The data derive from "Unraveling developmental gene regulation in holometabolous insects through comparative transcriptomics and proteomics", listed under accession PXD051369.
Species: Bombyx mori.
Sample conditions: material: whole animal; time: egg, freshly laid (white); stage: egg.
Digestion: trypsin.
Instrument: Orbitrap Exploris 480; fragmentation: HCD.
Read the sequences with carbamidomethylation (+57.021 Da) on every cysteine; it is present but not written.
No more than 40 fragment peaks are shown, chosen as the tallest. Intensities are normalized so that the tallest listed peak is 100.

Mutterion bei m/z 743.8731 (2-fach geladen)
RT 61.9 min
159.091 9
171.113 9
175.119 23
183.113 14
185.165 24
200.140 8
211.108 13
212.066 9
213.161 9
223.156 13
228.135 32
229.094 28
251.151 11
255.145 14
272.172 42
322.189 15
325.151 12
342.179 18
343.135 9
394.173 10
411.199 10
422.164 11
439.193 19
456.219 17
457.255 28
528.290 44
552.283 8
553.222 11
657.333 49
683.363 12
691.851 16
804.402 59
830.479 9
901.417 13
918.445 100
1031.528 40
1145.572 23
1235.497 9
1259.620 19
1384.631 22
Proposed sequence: LNNNLNFEAGQPR, 99%
PTMs: none; Formula: C63H99N21O21; Precursor error: -0.5 ppm; Intensity explained: 74%; Bonds covered: 10 of 12; Taxon: Bombyx mori; Precursor neutral mass: 1485.732 Da; Residues the ladder does not order: L1-N2, G10-Q11
Peak assignments:
159.091 9 "unknown"
171.113 9 "unknown"
175.119 23 "y1"
183.113 14 "unknown"
185.165 24 "unknown"
200.140 8 "a2"
211.108 13 "b2-NH3"
212.066 9 "unknown"
213.161 9 "unknown"
223.156 13 "unknown"
228.135 32 "b2"
229.094 28 "NN internal"
251.151 11 "unknown"
255.145 14 "y2-NH3"
272.172 42 "y2"
322.189 15 "unknown"
325.151 12 "b3-NH3"
342.179 18 "b3"
343.135 9 "NNN internal"
394.173 10 "unknown"
411.199 10 "unknown"
422.164 11 "unknown"
439.193 19 "b4-NH3"
456.219 17 "b4"
457.255 28 "y4"
528.290 44 "y5"
552.283 8 "b5-NH3"
553.222 11 "unknown"
657.333 49 "y6"
683.363 12 "unknown"
691.851 16 "unknown"
804.402 59 "y7"
830.479 9 "unknown"
901.417 13 "y8-NH3"
918.445 100 "y8"
1031.528 40 "y9"
1145.572 23 "y10"
1235.497 9 "unknown"
1259.620 19 "y11"
1384.631 22 "unknown"